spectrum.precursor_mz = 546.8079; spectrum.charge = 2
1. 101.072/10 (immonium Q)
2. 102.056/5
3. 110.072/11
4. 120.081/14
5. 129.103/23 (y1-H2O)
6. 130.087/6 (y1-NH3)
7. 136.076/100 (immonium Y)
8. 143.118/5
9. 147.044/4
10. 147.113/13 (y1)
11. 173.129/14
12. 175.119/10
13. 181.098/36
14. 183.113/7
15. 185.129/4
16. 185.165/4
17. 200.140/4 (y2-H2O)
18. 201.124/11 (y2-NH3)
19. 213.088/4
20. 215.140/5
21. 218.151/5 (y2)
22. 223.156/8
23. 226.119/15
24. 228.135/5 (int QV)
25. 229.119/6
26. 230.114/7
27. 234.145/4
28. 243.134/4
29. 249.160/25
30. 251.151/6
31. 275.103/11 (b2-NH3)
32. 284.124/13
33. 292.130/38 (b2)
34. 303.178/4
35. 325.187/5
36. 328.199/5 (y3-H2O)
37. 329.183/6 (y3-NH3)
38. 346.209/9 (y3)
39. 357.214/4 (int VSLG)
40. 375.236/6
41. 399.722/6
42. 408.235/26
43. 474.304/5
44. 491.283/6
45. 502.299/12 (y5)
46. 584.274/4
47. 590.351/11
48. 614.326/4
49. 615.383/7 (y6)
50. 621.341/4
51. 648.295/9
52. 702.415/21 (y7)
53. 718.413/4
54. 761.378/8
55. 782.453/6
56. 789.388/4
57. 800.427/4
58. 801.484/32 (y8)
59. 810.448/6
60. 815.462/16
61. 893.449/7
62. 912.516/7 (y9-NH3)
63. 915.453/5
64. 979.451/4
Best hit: YQVSLGVQAK
Estimated probability: 99%
Mods: none
Elemental formula: C49H81N13O15
Monoisotopic mass: 1091.5975 Da
Cleavages seen: 7 of 9
Source protein: Tropomyosin-1-like (LOC116307355, A0A6P8J928)
Protein positions: 65-74
Neutral mass: 1091.601 Da
Peptide ends: one end was not made by the enzyme

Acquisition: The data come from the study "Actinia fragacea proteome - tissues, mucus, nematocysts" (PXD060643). Species sampled: Actinia fragacea. Sample details: extract: SDT buffer protein extract, trypsin digest. Digestion of the proteins employed trypsin. The spectra come from Q Exactive HF, and fragmentation was by HCD.